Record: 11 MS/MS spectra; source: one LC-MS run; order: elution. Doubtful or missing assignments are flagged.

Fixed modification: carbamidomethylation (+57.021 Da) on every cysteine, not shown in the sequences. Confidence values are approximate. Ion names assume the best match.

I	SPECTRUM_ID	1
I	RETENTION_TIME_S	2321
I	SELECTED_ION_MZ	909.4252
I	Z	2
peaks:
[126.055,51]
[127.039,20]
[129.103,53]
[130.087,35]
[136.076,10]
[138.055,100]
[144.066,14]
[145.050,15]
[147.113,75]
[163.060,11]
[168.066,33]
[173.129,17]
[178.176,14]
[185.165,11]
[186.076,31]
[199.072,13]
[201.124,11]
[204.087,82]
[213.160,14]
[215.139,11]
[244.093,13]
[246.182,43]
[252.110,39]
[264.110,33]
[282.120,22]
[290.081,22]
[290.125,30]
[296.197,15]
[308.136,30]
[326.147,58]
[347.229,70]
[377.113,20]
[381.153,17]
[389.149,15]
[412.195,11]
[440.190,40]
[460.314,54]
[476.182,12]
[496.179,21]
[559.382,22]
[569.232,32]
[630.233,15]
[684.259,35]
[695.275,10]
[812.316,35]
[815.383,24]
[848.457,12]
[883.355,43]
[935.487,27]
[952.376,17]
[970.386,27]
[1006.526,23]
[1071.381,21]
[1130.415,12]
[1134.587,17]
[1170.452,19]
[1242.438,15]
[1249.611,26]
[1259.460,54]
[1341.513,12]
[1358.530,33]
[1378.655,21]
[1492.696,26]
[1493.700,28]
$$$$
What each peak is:
- y1, 147.113
- y2, 246.182
- y3, 347.229
- y4, 460.314
- y5, 559.382
- y7, 848.457
- y8, 935.487
- y9, 1006.526
- y10, 1134.587
- y11, 1249.611
- y12, 1378.655
- y13, 1492.696
- y14^2+, 815.383
- b3, 326.147
- b4, 440.190
- b5, 569.232
- b6, 684.259
- b7, 812.316
- b8, 883.355
- b9, 970.386
- b10, 1130.415
- b11, 1259.460
- b11^2+, 630.233
- b12, 1358.530
- y1-H2O, 129.103
- y1-NH3, 130.087
- b3-H2O, 308.136
- b9-H2O, 952.376
- b11-NH3, 1242.438
- b12-NH3, 1341.513
- a4, 412.195
- internal-TV-CO, 173.129
- internal-VL-CO, 185.165
- internal-TV, 201.124
- internal-VL, 213.160
- internal-LT, 215.139
- internal-NE, 244.093
- internal-HN, 252.110
- internal-CE, 290.081
- internal-SCE, 377.113
- internal-HNE, 381.153
- internal-CEV, 389.149
- internal-SCEV, 476.182
- internal-HNED, 496.179
- y13 iso1, 1493.700
Best candidate: STHNEDQASCEVLTVK
Conf.: very strong, 99%
Close rivals: none
PTMs: only the fixed ones
Theoretical neutral mass: 1816.8261 Da
Backbone bonds with an ion: 14 of 15
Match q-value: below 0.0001

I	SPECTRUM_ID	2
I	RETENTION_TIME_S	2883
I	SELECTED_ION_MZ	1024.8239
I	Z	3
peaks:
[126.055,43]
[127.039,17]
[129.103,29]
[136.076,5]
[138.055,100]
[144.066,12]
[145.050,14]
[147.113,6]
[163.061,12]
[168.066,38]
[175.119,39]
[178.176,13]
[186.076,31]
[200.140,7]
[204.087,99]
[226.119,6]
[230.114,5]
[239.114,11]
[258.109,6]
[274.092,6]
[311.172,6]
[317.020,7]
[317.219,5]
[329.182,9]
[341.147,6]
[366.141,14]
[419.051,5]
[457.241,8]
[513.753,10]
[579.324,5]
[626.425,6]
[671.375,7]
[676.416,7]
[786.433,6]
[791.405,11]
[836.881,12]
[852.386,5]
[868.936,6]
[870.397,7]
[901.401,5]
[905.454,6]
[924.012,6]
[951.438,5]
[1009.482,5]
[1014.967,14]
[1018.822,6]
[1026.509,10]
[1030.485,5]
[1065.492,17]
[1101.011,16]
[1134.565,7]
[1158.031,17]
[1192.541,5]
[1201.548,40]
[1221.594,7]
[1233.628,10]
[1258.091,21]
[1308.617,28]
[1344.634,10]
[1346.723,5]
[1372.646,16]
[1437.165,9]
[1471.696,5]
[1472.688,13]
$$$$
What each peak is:
- y1, 175.119
- y8, 870.397
- y9, 1026.509
- y9^2+, 513.753
- y16^2+, 836.881
- y17^2+, 901.401
- y20^2+, 1014.967
- y21^2+, 1065.492
- y22^2+, 1101.011
- y23^2+, 1158.031
- y24^2+, 1201.548
- y25^2+, 1258.091
- y26^2+, 1308.617
- y28^2+, 1372.646
- y29^2+, 1437.165
- y30^2+, 1472.688
- b2, 200.140
- b3, 329.182
- b5, 457.241
- b7, 671.375
- y8-H2O, 852.386
- y24-H2O^2+, 1192.541
- b3-H2O, 311.172
- p-H2O^3+, 1018.822
- internal-GAT, 230.114
- internal-AEG, 258.109
- immonium Y, 136.076
Best candidate: KAEGATLSNATGAVESTSQAGDRGSVSSYDR
Conf.: very strong, 99%
Close rivals: none
PTMs: none
Theoretical neutral mass: 3071.4392 Da
Backbone bonds with an ion: 15 of 30
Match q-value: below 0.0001
Taxon: Mus musculus

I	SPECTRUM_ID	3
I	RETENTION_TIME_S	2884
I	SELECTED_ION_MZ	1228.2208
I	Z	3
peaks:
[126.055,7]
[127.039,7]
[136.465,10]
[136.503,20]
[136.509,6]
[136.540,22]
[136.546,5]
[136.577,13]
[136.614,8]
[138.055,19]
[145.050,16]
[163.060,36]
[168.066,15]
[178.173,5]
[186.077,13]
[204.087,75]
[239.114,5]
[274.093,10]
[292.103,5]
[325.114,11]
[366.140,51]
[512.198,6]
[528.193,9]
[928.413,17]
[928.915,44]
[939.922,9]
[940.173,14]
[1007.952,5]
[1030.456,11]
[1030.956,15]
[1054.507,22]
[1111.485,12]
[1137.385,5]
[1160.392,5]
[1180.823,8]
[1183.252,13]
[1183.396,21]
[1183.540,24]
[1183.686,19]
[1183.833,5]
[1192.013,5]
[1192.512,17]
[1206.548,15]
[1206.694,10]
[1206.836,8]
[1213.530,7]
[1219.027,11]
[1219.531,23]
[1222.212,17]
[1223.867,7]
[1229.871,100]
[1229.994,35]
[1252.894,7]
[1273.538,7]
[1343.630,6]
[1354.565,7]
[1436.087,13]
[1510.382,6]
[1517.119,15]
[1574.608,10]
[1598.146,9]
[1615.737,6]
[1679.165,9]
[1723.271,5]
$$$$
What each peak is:
- y20^2+, 1054.507
- b2, 239.114
- p-H2O^3+, 1222.212
Best candidate: HTSSSGAAEGASCSERPAGSLACPSPNCSPLPETPR
Conf.: weak, 60%
Close rivals: none

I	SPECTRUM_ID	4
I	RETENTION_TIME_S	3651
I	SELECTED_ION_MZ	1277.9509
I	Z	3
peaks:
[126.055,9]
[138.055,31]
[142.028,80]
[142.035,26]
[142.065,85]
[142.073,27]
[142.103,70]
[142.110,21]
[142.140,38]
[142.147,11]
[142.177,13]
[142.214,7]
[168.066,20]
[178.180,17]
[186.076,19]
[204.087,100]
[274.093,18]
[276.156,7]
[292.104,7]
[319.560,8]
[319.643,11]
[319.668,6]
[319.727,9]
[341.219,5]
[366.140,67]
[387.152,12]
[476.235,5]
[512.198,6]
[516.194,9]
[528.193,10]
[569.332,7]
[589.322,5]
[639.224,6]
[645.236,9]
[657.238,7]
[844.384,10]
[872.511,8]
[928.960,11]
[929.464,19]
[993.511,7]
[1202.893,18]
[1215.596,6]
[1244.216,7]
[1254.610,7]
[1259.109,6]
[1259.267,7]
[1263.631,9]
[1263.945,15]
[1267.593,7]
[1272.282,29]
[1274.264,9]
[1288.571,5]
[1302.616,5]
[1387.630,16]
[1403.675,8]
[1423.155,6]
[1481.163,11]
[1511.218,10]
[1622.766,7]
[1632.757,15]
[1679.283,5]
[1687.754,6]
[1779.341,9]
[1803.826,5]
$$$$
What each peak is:
- y2, 276.156
- y4, 476.235
- y5, 589.322
- y8, 872.511
- y16^2+, 928.960
- b3, 341.219
- b5, 569.332
- b13, 1403.675
- b25^2+, 1423.155
- p-NH3^3+, 1272.282
- y16^2+ iso1, 929.464
Best candidate: IINLDNESQTTSSSNNEKPEQEKEEDIAVLAEEK
Conf.: strong, 90%
Close rivals: none
PTMs: none
Theoretical neutral mass: 3830.8181 Da
Backbone bonds with an ion: 9 of 33
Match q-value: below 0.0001
Taxon: Mus musculus

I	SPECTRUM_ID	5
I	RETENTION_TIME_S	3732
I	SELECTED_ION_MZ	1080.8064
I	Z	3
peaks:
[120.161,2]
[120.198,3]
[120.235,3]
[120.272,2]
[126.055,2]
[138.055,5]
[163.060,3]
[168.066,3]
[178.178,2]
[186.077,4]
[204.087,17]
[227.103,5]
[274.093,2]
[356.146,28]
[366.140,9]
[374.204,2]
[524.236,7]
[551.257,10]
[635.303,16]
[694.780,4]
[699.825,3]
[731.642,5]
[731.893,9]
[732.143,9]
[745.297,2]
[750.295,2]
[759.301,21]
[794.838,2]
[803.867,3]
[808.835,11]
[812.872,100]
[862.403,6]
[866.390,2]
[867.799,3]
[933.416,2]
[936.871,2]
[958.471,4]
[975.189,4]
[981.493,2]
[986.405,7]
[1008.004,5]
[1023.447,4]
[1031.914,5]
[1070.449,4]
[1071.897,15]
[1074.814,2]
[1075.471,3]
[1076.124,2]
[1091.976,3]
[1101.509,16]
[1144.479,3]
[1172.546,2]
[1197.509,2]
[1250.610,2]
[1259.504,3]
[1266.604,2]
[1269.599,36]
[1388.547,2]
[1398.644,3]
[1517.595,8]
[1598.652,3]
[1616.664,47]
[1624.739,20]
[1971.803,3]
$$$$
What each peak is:
- y8, 933.416
- y10, 1101.509
- y10^2+, 551.257
- y11, 1172.546
- y12, 1269.599
- y12^2+, 635.303
- y13, 1398.644
- y13^2+, 699.825
- y15, 1624.739
- y15^2+, 812.872
- y16^2+, 862.403
- b7, 866.390
- b9, 1144.479
- b10, 1259.504
- b11, 1388.547
- b11^2+, 694.780
- b12, 1517.595
- b12^2+, 759.301
- b13, 1616.664
- b13^2+, 808.835
- b16, 1971.803
- b16^2+, 986.405
- b18^2+, 1070.449
- y15-H2O^2+, 803.867
- b12-H2O^2+, 750.295
- b13-H2O, 1598.652
- internal-PE, 227.103
- internal-PEE, 356.146
- internal-PEEPA, 524.236
Best candidate: ELDEHELDYDEEVPEEPAPAAQEEEAEK
Conf.: strong, 90%
Close rivals: none
PTMs: none
Theoretical neutral mass: 3239.3790 Da
Backbone bonds with an ion: 11 of 27
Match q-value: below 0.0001
Taxon: Mus musculus

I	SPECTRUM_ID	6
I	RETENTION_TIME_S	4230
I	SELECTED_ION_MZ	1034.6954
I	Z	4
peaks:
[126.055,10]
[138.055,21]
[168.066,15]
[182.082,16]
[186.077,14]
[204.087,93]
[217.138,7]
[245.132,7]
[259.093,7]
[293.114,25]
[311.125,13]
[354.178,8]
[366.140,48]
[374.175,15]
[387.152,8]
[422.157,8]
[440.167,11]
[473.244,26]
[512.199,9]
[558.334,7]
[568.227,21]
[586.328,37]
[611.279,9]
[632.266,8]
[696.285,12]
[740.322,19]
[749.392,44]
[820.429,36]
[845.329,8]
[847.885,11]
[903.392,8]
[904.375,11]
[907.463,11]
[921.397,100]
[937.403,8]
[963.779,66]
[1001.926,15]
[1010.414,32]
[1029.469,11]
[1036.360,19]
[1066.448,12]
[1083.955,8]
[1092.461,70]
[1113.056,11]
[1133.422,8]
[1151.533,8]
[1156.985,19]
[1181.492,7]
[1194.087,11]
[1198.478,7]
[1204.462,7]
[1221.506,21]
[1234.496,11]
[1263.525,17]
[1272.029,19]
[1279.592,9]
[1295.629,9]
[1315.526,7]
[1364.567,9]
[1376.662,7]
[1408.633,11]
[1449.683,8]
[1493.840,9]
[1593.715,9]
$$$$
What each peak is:
- y1, 182.082
- y2, 311.125
- y3, 440.167
- y4, 568.227
- y5, 696.285
- y7, 921.397
- y18^2+, 1092.461
- y19^2+, 1156.985
- y20^2+, 1221.506
- y21^2+, 1272.029
- y23^2+, 1364.567
- b2, 245.132
- b3, 374.175
- b4, 473.244
- b5, 586.328
- b6, 749.392
- b7, 820.429
- b8, 907.463
- b10, 1151.533
- b11, 1279.592
- b12, 1408.633
- b14, 1593.715
- y2-H2O, 293.114
- y3-H2O, 422.157
- y7-H2O, 903.392
- y7-NH3, 904.375
- y18-NH3^2+, 1083.955
- y21-NH3^2+, 1263.525
- a2, 217.138
- a5, 558.334
- internal-EE, 259.093
- internal-QQP, 354.178
- internal-EQE, 387.152
- internal-PQQQE, 611.279
- internal-PQQQEE, 740.322
Best candidate: LMEVLYASDEQEGQTEEPEAEEQAHDQQPQQQEEY
Conf.: very strong, 99%
Close rivals: none
PTMs: none
Theoretical neutral mass: 4134.7396 Da
Backbone bonds with an ion: 20 of 34
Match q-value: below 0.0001
Taxon: Mus musculus

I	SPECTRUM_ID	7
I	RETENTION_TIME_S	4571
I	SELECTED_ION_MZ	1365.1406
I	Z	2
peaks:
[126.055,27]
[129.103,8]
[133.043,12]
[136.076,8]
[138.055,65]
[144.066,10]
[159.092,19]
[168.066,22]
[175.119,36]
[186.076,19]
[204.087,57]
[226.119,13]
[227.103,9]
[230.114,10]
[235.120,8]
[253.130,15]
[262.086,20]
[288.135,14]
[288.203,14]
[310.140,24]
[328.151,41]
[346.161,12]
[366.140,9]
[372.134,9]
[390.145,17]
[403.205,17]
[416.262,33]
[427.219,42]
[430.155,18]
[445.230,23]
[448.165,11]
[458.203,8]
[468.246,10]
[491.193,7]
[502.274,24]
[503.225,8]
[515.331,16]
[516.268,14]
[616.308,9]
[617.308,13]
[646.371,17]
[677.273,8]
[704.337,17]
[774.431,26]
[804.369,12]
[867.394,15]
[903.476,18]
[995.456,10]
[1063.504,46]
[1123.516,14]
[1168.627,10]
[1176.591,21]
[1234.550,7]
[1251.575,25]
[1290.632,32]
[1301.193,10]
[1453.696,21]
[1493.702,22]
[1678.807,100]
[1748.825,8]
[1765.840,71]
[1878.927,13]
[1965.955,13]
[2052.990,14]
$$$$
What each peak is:
- y1, 175.119
- y2, 288.203
- y3, 416.262
- y4, 515.331
- y5, 646.371
- y6, 774.431
- y7, 903.476
- y8, 1063.504
- y9, 1176.591
- y10, 1290.632
- y11, 1453.696
- y13, 1678.807
- y14, 1765.840
- y15, 1878.927
- y16, 1965.955
- y17, 2052.990
- b2, 288.135
- b3, 448.165
- b5, 677.273
- y14-NH3, 1748.825
- b3-H2O, 430.155
- internal-PQ, 226.119
- internal-TQ, 230.114
- internal-TC, 262.086
- internal-CTQ-H2O, 372.134
- internal-CTQ, 390.145
- internal-TCTQ, 491.193
- internal-PQYN, 503.225
- internal-PQYNI, 616.308
- immonium C(cam), 133.043
- immonium Y, 136.076
- immonium W, 159.092
Best candidate: WTCTQSSISPQYNICEQMVQIR
Conf.: very strong, 99%
Close rivals: none
PTMs: only the fixed ones
Theoretical neutral mass: 2728.2407 Da
Backbone bonds with an ion: 18 of 21
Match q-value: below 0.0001

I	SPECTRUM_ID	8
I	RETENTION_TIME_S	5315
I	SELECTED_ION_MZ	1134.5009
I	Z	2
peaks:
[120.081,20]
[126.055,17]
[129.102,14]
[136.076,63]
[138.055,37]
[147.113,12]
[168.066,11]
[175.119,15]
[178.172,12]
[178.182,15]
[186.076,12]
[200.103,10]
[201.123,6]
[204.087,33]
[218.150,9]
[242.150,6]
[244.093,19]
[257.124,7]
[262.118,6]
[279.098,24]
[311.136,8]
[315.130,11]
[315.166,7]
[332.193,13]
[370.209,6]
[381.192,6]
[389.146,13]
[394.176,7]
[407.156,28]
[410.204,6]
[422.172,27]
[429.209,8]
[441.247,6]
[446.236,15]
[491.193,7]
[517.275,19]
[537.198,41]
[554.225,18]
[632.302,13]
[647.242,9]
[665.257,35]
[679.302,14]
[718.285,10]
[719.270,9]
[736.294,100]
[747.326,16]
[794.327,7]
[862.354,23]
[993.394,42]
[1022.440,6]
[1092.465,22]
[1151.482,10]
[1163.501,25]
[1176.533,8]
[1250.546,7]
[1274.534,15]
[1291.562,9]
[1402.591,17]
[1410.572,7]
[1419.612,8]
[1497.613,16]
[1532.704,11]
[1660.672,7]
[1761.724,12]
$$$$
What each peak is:
- y1, 147.113
- y2, 218.150
- y3, 332.193
- y4, 446.236
- y5, 517.275
- y6, 632.302
- y7, 747.326
- y8, 862.354
- y9, 993.394
- y10, 1092.465
- y11, 1163.501
- y12, 1291.562
- y13, 1419.612
- y14, 1532.704
- b3, 422.172
- b4, 537.198
- b5, 665.257
- b6, 736.294
- b10, 1176.533
- y1-H2O, 129.102
- y2-NH3, 201.123
- y3-NH3, 315.166
- y4-NH3, 429.209
- y12-NH3, 1274.534
- y13-NH3, 1402.591
- b5-H2O, 647.242
- b6-H2O, 718.285
- b6-NH3, 719.270
- a3, 394.176
- internal-QA, 200.103
- internal-LQ, 242.150
- internal-DQ, 244.093
- internal-QQ, 257.124
- internal-YD, 279.098
- internal-DQA, 315.130
- internal-LQQ, 370.209
- internal-YDQ, 407.156
- internal-QALQ, 441.247
- internal-FYDQ, 554.225
- immonium F, 120.081
- immonium Y, 136.076
Best candidate: [Gln->pyro-Glu]-QFYDQALQQAVMDDDANNAK
Conf.: very strong, 99%
Close rivals: none
PTMs: cyclisation to pyroglutamate on the N-terminus
Theoretical neutral mass: 2266.9801 Da
Backbone bonds with an ion: 17 of 19
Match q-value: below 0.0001
Taxon: Mus musculus

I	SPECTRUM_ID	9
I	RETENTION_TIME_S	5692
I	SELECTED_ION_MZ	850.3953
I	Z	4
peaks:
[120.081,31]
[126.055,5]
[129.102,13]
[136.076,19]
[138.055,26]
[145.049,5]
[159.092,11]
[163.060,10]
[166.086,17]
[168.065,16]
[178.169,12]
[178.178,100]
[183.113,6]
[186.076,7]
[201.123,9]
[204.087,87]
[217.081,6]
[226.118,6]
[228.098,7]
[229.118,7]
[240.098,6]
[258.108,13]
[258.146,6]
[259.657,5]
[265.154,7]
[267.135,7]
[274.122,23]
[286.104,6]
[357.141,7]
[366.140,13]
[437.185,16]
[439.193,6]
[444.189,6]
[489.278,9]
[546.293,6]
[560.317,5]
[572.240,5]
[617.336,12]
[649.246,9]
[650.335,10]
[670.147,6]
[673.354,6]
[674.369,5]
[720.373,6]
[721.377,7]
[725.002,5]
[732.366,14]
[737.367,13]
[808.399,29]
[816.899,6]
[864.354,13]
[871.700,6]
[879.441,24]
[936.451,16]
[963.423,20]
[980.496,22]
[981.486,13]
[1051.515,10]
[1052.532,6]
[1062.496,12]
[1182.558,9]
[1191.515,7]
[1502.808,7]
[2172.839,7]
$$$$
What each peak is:
- y5, 489.278
- y6, 560.317
- y7, 617.336
- y8, 732.366
- y9, 879.441
- y10, 936.451
- y21, 2172.839
- b2, 201.123
- b6, 673.354
- y23-H2O^2+, 1191.515
- b2-H2O, 183.113
- immonium F, 120.081
Best candidate: VTEMLVNVLNICSDDELGSEEDGFDGATAAAR
Conf.: strong, 90%
Close rivals: none
PTMs: only the fixed ones
Theoretical neutral mass: 3397.5290 Da
Backbone bonds with an ion: 9 of 31
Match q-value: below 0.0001

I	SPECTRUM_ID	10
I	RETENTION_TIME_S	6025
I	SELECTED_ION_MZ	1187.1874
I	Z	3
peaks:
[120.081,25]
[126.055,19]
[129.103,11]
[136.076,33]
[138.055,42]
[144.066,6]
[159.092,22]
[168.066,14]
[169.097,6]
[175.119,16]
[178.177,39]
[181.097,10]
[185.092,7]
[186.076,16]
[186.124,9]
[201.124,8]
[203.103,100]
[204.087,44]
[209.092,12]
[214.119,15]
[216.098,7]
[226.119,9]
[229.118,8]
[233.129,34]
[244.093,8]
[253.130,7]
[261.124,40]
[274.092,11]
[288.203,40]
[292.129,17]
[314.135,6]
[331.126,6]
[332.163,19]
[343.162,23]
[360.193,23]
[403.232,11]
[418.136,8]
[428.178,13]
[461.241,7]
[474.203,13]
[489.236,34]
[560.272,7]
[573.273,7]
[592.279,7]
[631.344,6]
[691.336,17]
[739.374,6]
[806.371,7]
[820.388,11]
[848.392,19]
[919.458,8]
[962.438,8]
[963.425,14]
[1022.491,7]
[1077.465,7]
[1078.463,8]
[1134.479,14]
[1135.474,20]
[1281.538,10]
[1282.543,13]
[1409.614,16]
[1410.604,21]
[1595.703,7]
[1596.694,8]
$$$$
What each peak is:
- y1, 175.119
- y2, 288.203
- y3, 403.232
- y5, 631.344
- y7, 848.392
- y8, 962.438
- y9, 1077.465
- y10, 1134.479
- y13, 1409.614
- y14, 1595.703
- b2, 214.119
- b3, 343.162
- a2, 186.124
- immonium F, 120.081
- immonium W, 159.092
- y9 iso1, 1078.463
- y14 iso1, 1596.694
Best candidate: NVETLEGNQGQMCINM[Oxidation]EWGAFGDNGCLDDIR
Conf.: weak, 50%
Close rivals: NVETLEGNQGQM[Oxidation]CINMEWGAFGDNGCLDDIR (weak, 40%)
These differ only in where the modification sits.
Taxon: Bos taurus

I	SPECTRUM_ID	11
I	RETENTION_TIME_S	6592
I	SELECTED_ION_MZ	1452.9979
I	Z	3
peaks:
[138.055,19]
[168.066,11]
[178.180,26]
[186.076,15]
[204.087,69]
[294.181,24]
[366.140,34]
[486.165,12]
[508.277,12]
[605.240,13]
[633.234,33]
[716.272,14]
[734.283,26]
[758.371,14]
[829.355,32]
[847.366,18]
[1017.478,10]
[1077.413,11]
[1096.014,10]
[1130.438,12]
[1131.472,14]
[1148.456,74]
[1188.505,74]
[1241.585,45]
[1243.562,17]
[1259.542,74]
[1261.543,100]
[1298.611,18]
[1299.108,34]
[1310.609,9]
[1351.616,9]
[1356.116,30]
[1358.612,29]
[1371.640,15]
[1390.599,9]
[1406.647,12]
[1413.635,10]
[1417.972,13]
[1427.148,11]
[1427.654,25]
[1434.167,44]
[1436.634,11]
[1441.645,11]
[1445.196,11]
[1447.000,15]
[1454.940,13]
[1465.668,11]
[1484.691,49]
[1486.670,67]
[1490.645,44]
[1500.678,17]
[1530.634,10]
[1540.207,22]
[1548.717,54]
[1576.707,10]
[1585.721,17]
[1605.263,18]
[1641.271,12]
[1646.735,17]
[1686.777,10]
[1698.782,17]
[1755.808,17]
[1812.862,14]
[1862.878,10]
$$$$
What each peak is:
- b8, 847.366
- b11, 1188.505
- b12, 1259.542
- b13, 1358.612
- b8-H2O, 829.355
- b15-NH3, 1585.721
- p-H2O^3+, 1447.000
Best candidate: [Gln->pyro-Glu]-QIADFMASTSH[Oxidation]AVFPTSSMNFSMM[Oxidation]TPINDLHTADSLNLAK
Conf.: very weak, 15%
Close rivals: [Gln->pyro-Glu]-QIADFMASTSH[Oxidation]AVFPTSSMNFSM[Oxidation]MTPINDLHTADSLNLAK (very weak, 10%); [Gln->pyro-Glu]-QIADFM[Oxidation]ASTSHAVFPTSSMNFSMM[Oxidation]TPINDLHTADSLNLAK (very weak, 10%); [Gln->pyro-Glu]-QIADFMASTSH[Oxidation]AVFPTSSM[Oxidation]NFSMMTPINDLHTADSLNLAK (very weak, 10%)
These differ only in where the modification sits.

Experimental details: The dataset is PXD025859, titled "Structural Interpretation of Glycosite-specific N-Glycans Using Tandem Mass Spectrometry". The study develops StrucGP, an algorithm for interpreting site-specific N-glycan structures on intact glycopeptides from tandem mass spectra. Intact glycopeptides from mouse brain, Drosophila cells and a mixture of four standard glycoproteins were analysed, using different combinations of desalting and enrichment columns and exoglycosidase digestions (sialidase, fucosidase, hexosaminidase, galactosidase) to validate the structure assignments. Proteins reduced (DTT), alkylated (iodoacetamide), trypsin digested twice, desalted on C18/HLB; intact glycopeptides enriched by Oasis MAX and/or ZIC-HILIC in different orders; some treated with exoglycosidases; LC-MS/MS on Orbitrap Fusion Lumos with stepped collision energy. Conditions of this sample: organism: Mus musculus; material: brain; treatment: untreated; extract: MAX glycopeptide enrichment. Enzymatic digestion was performed using trypsin. Instrument = Orbitrap Fusion Lumos; fragmentation = HCD.